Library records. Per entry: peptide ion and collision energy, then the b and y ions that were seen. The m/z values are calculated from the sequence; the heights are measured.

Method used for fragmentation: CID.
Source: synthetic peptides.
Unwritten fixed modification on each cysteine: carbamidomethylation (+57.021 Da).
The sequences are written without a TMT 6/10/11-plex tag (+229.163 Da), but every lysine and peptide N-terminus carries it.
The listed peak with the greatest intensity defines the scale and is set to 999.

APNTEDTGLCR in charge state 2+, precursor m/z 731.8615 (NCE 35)
301.207 210 b1+
505.255 30 y4+
512.303 20 b3+
581.761 40 y10++
606.303 999 y5+
613.351 30 b4+
721.330 70 y6+
742.393 60 b5+
850.372 20 y7+
857.420 779 b6+
951.420 30 y8+
958.468 30 b7+
1015.489 40 b8+
1065.463 20 y9+
1128.573 80 b9+
1162.516 559 y10+
1288.604 40 b10+

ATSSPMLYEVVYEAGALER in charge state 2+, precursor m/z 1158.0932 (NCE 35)
402.255 274 b2+
417.246 81 y3+
488.283 64 y4+
489.287 516 b3+
545.304 161 y5+
553.796 16 y10++
576.319 999 b4+
616.341 854 y6+
618.317 113 y11++
673.372 48 b5+
745.384 242 y7+
756.391 16 y13++
804.412 677 b6+
821.911 16 y14++
908.447 774 y8+
913.953 64 y16++
917.496 951 b7+
957.469 32 y17++
1007.516 725 y9+
1080.560 516 b8+
1106.584 628 y10+
1209.602 596 b9+
1235.627 564 y11+
1308.671 500 b10+
1398.690 612 y12+
1407.739 338 b11+
1511.774 161 y13+
1570.802 81 b12+
1642.815 48 y14+
1699.845 161 b13+
1739.867 580 y15+
1770.882 32 b14+
1826.899 97 y16+
1827.904 516 b15+
1898.941 32 b16+
1913.931 64 y17+

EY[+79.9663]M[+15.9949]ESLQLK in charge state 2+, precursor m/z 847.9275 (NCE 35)
359.213 130 b1+
376.276 589 y1+
473.792 10 y6++
489.360 380 y2+
602.242 120 b2+
617.418 380 y3+
730.502 170 y4+
749.278 60 b3+
817.534 999 y5+
878.320 170 b4+
946.577 90 y6+
965.352 60 b5+
1078.437 80 b6+
1093.612 40 y7+
1206.495 250 b7+
1319.579 230 b8+
1336.642 70 y8+

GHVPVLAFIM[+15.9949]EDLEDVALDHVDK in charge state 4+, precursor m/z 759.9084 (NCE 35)
243.148 10 y4+++
262.163 10 b3++
310.690 40 b4++
342.864 30 y7+++
360.224 110 b5++
364.219 10 y4++
376.276 120 y1+
414.229 10 y9+++
416.766 170 b6++
424.251 60 b2+
452.284 480 b7++
457.244 30 y10+++
478.274 20 y6++
491.303 40 y2+
494.938 20 y11+++
513.793 20 y7++
523.319 220 b3+
525.819 320 b8++
563.327 60 y8++
576.295 30 y13+++
582.361 240 b9++
590.371 40 y3+
620.840 170 y9++
625.307 90 y14+++
655.878 290 b10++
663.001 300 y15+++
685.362 120 y10++
712.024 280 y16+++
719.440 110 b5+
720.400 320 b11++
727.430 100 y4+
735.703 120 y17+++
741.904 330 y11++
773.398 30 y18+++
777.913 120 b12++
799.417 320 y12++
806.421 20 y19+++
816.421 30 b20+++
832.524 80 b6+
834.455 100 b13++
838.771 110 y20+++
842.457 40 y5+
849.444 50 b21+++
863.938 480 y13++
871.794 10 y21+++
887.786 20 b22+++
898.976 40 b14++
903.561 120 b7+
917.481 40 y22+++
937.456 999 y14++
955.541 30 y6+
956.490 40 b15++
993.998 450 y15++
1006.024 60 b16++
1026.578 10 y7+
1041.543 50 b17++
1050.630 90 b8+
1067.532 320 y16++
1098.085 30 b18++
1103.051 160 y17++
1159.593 60 y18++
1163.714 30 b9+
1240.673 10 y9+

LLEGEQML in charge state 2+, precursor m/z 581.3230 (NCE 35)
263.142 166 y2+
343.254 33 b1+
391.201 83 y3+
456.338 100 b2+
642.402 33 b4+
706.308 67 y6+
771.445 150 b5+
819.392 17 y7+
899.504 999 b6+
1030.544 100 b7+

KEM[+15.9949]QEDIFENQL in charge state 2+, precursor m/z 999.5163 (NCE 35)
374.203 20 y3+
503.246 20 y4+
587.428 120 b1+
618.321 280 b6++
650.314 50 y5+
674.863 250 b7++
716.471 250 b2+
748.397 240 b8++
763.398 80 y6+
812.918 370 b9++
863.506 30 b3+
869.940 270 b10++
878.425 180 y7+
933.969 999 b11++
1120.607 70 b5+
1135.527 10 y9+
1235.634 200 b6+
1348.718 190 b7+
1495.787 70 b8+
1624.829 60 b9+
1738.872 10 b10+

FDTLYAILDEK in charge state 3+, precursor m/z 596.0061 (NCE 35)
367.218 119 y4++
376.276 881 y1+
377.239 167 b1+
423.760 95 y5++
459.279 48 y6++
492.266 48 b2+
505.318 428 y2+
540.811 71 y7++
620.345 999 y3+
647.876 24 y9++
706.397 405 b4+
733.429 238 y4+
846.513 48 y5+
869.461 71 b5+
940.498 262 b6+
1053.582 190 b7+

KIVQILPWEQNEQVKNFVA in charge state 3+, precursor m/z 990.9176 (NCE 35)
350.760 43 b2++
400.294 106 b3++
450.235 64 y4+
464.323 404 b4++
520.865 553 b5++
577.407 871 b6++
587.428 43 b1+
625.934 106 b7++
700.512 64 b2+
703.385 21 y10++
718.973 234 b8++
767.907 21 y11++
783.495 404 b9++
799.581 85 b3+
807.493 489 y5+
847.524 340 b10++
860.946 43 y12++
904.545 383 b11++
906.561 213 y6+
909.473 680 y13++
927.639 850 b4+
966.015 170 y14++
969.067 553 b12++
1033.096 361 b13++
1034.620 298 y7+
1040.723 234 b5+
1082.630 553 b14++
1136.120 21 y17++
1153.807 999 b6+
1163.662 149 y8+
1261.259 170 b15++
1277.705 149 y9+
1318.281 64 b16++
1391.815 43 b17++
1405.764 128 y10+
1436.939 64 b8+
1534.806 64 y11+
1565.982 43 b9+
1694.041 21 b10+
1817.938 170 y13+

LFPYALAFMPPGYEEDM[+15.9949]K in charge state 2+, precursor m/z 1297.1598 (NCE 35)
376.276 11 y1+
490.323 244 b2+
523.311 67 y2+
587.375 22 b3+
638.338 22 y3+
655.810 22 y9++
750.439 111 b4+
767.381 55 y4+
794.865 44 y11++
821.476 300 b5+
896.423 22 y5+
934.560 377 b6+
1005.597 522 b7+
1052.502 289 y16++
1059.487 33 y6+
1116.508 233 y7+
1126.036 67 y17++
1152.666 999 b8+
1213.561 144 y8+
1283.706 621 b9+
1310.614 588 y9+
1380.759 22 b10+
1441.654 233 y10+
1588.723 178 y11+
1659.760 155 y12+
1772.844 67 y13+
1826.939 11 b14+
1843.881 33 y14+
1955.981 11 b15+

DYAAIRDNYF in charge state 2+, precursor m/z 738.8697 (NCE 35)
329.150 10 y2+
345.197 90 b1+
460.264 130 b6++
508.260 40 b2+
517.777 999 b7++
566.775 10 y9++
574.799 50 b8++
579.298 60 b3+
650.335 130 b4+
656.330 170 b9++
714.321 20 y5+
763.419 80 b5+
827.405 20 y6+
898.442 30 y7+
919.520 10 b6+
969.479 30 y8+
1034.547 20 b7+
1132.542 100 y9+